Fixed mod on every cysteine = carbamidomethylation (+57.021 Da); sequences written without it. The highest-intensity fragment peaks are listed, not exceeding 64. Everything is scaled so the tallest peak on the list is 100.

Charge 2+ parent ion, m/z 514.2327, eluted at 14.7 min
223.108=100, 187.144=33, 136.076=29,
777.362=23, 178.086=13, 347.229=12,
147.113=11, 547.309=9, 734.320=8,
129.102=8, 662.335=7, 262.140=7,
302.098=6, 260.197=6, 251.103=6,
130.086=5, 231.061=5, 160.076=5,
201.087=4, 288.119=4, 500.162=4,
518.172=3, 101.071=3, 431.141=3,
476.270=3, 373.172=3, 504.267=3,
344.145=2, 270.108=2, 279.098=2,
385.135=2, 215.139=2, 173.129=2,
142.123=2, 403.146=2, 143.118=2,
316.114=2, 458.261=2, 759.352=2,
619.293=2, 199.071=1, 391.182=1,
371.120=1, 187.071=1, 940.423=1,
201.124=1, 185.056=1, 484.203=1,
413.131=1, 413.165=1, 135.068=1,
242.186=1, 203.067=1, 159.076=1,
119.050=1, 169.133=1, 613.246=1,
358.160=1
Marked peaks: y(1) = 147.11, y(2) = 260.20, y(3) = 347.23, y(4) = 476.27, y(5) = 547.31, y(6) = 662.34, y(7) = 777.36, y(8) = 940.42, b(2) = 251.10, y(1)-H2O = 129.10, y(1)-NH3 = 130.09, y(2)-H2O = 242.19, y(4)-H2O = 458.26, y(7)-H2O = 759.35, a(2) = 223.11, DA-CO internal = 159.08, SL-CO internal = 173.13, DA internal = 187.07, AE internal = 201.09, SL internal = 201.12, DD-CO internal = 203.07, DD internal = 231.06, AES-H2O internal = 270.11, YD internal = 279.10, AES internal = 288.12, DDA internal = 302.10, DAE internal = 316.11, DAES internal = 403.15, DDAE internal = 431.14, imm(Y) = 136.08
Proposed peptide: SYDDAESLK
Confidence in the match: secure, 99%
Calculated monoisotopic mass: 1026.4506 Da | Error: +0.3 ppm | Backbone bonds with an ion: 8 of 8 | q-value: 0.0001 | Source protein: DNA topoisomerase 2-beta (Top2b, Q64511) | Protein's organism: Mus musculus | Measured neutral mass: 1026.451 Da | Order not fixed by the main ion series: none

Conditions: The origin of the sample is Mus musculus. Peptides were generated by digestion with trypsin. Precursors were fragmented using HCD.